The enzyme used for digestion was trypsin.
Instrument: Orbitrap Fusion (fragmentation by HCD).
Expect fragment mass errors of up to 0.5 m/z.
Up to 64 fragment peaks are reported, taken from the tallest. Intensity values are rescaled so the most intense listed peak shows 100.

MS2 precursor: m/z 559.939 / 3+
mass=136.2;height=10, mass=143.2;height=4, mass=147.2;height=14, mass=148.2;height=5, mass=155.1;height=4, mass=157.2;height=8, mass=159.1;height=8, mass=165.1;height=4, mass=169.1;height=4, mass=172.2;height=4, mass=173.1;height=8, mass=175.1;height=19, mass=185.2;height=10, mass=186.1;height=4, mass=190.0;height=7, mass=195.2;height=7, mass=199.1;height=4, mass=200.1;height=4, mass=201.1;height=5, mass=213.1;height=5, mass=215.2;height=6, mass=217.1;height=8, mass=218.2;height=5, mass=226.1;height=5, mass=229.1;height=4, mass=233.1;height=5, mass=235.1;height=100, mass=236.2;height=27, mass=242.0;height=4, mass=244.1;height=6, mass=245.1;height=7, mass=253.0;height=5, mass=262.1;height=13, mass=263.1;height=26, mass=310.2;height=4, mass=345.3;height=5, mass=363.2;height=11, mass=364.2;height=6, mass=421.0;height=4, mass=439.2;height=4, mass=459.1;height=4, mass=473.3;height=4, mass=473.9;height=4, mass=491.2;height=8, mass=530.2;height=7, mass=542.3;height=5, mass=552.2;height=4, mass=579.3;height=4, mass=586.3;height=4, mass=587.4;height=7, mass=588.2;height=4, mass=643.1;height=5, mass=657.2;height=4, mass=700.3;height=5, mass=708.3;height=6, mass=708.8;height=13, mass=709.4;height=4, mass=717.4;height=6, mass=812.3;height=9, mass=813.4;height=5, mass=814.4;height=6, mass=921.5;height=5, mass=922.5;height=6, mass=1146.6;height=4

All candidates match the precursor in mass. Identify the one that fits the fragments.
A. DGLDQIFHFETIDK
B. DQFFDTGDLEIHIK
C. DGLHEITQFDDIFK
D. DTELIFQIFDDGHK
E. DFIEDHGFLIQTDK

Chosen: E (DFIEDHGFLIQTDK). b and y ions matched: 4 for A, 4 for B, 4 for C, 3 for D and 12 for E.

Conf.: near certain
Fragment ions: [(147.2, "y1"), (262.1, "y2"), (363.2, "y3"), (491.2, "y4"), (717.4, "y6"), (921.5, "y8"), (708.3, "y12(2+)"), (263.1, "b2"), (814.4, "b7"), (244.1, "y2-18"), (173.1, "y3-18(2+)"), (473.3, "y4-18"), (586.3, "y5-18"), (235.1, "a2")]